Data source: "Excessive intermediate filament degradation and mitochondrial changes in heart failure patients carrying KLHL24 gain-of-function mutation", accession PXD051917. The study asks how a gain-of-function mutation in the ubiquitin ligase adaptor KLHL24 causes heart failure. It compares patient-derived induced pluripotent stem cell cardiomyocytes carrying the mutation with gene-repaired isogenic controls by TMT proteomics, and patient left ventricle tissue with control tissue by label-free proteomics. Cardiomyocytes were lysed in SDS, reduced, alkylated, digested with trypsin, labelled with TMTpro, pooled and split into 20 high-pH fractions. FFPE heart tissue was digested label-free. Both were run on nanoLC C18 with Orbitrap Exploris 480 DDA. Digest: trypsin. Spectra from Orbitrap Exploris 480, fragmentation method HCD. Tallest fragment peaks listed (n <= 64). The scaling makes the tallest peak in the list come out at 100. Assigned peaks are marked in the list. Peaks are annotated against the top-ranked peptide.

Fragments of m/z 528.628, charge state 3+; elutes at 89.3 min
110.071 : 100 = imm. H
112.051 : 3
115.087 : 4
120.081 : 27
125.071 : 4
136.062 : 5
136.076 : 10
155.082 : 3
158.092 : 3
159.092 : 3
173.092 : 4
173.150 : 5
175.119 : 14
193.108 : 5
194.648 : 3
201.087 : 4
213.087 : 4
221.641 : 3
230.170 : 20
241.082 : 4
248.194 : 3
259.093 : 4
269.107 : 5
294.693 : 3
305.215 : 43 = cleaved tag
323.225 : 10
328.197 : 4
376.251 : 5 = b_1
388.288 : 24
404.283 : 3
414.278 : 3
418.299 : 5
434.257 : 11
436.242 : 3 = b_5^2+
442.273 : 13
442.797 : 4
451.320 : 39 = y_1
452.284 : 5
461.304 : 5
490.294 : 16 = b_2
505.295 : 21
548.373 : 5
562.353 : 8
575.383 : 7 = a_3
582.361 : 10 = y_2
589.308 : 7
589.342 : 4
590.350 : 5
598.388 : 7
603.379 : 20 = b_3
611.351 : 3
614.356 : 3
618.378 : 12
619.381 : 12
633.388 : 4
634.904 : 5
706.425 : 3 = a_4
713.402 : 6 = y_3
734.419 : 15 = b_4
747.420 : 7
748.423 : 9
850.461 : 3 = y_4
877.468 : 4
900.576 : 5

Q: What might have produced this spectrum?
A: (tmtpro)-ANLMHMMK(tmtpro)
Confidence in the match: 0.99

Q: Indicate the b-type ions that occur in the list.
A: b1, b2, b3, b4 and b5.

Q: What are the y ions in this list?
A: y1, y2, y3 and y4.

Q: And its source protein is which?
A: RUN and FYVE domain-containing protein 1 (RUFY1, Q96T51), residues 114 to 121.